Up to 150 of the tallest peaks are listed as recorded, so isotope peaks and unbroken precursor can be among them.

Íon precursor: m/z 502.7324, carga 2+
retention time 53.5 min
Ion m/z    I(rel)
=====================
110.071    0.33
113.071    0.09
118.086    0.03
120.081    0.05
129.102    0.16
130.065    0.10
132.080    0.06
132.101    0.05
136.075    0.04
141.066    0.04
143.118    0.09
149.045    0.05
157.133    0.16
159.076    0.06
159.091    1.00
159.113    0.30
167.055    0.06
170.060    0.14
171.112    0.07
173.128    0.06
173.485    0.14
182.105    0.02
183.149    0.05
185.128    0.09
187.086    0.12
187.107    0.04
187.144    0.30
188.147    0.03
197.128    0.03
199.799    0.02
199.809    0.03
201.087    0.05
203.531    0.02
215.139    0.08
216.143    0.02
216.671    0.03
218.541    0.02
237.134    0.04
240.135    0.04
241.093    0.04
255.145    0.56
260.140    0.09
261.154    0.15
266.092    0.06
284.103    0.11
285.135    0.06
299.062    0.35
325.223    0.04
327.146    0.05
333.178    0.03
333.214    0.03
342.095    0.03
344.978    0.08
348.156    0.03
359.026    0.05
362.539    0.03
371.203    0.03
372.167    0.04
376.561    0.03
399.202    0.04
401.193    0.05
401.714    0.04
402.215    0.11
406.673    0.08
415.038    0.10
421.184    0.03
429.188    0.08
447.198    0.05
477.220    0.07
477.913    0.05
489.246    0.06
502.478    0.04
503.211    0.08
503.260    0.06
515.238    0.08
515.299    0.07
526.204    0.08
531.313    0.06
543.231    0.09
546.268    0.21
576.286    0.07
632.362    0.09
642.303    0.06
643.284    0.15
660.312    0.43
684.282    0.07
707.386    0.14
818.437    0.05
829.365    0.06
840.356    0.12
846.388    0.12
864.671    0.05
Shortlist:
- GTWNGSFHV (0.99)
Elemental formula: C46H61N13O13; Calculated monoisotopic mass: 1003.4512 Da; Mass error: -0.9 ppm; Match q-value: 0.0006; Protein's organism: Homo sapiens; Measured neutral mass: 1003.450 Da
Marked peaks: Imm-H 110.071, y1 118.086, Imm-F 120.081, b2-18 141.066, b2 159.076, Imm-W 159.091, y2-18 237.134, y2 255.145, b3-18 327.146, SFH internal 372.167, y3 402.215, GSFH internal 429.188, y4 489.246, y5 546.268, y6-18 642.303, y6-17 643.284, y6 660.312, y7-17 829.365, y7 846.388

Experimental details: The biological material was derived from Homo sapiens. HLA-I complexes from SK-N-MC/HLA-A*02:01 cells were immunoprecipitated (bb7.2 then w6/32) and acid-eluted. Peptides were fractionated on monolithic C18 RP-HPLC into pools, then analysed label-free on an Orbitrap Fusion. Recorded for this sample: run type: fraction series; strain: SK-N-MC expressing HLA-A*02:01; material: cells; health: Ewing sarcoma; treatment: untreated; extract: HLA class I peptides (bb7.2 immunoprecipitation); fraction: 10. No protease step here; the peptides were measured undigested. The instrument was Orbitrap Fusion.